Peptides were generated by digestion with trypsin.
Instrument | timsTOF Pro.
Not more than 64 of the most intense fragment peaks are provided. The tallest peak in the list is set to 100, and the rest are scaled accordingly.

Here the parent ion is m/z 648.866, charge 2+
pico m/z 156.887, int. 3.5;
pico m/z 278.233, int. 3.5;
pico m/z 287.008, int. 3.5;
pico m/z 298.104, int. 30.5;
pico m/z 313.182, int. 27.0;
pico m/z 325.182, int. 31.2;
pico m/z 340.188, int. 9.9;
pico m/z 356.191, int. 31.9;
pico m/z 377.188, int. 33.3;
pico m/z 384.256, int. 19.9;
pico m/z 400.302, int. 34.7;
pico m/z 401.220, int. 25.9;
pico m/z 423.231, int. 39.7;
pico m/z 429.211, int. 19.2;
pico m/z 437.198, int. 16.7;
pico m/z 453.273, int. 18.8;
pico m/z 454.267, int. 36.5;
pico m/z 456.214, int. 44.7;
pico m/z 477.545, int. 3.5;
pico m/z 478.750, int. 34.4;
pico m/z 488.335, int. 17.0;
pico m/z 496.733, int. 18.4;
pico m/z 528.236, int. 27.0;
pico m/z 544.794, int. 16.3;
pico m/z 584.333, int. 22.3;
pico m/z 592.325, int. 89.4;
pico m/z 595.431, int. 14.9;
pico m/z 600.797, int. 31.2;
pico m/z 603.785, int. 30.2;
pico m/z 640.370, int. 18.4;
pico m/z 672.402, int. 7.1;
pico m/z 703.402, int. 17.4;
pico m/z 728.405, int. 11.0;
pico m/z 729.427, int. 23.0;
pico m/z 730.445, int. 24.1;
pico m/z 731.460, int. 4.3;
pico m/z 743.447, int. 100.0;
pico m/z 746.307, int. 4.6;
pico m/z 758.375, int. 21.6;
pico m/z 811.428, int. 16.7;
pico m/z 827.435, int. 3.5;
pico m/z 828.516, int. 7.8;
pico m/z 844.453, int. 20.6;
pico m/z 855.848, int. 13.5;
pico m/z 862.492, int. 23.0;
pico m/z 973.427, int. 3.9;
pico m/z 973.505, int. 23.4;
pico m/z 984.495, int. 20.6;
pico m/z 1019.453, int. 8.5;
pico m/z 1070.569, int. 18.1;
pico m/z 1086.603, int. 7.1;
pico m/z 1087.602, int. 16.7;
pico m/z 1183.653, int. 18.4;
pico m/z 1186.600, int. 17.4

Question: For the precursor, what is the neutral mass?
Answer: 1295.717 Da, found by subtracting 1.00728 from the m/z and multiplying the difference by 2.

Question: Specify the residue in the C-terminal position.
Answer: R, arginine.

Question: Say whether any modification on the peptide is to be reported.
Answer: No, there is none to report.

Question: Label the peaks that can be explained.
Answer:
- 729.427: y6
- 844.453: y7
- 973.505: y8
- 1086.603: y9
- 1183.653: y10
- 592.325: y10++
- 453.273: b4
- 827.435: y7-NH3
- 478.750: y8-NH3++
- 340.188: b6-NH3++
- 356.191: int(LNQ)

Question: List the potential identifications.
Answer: LPLEDKLNQAR
How sure: 99%
Lower-ranked matches: none close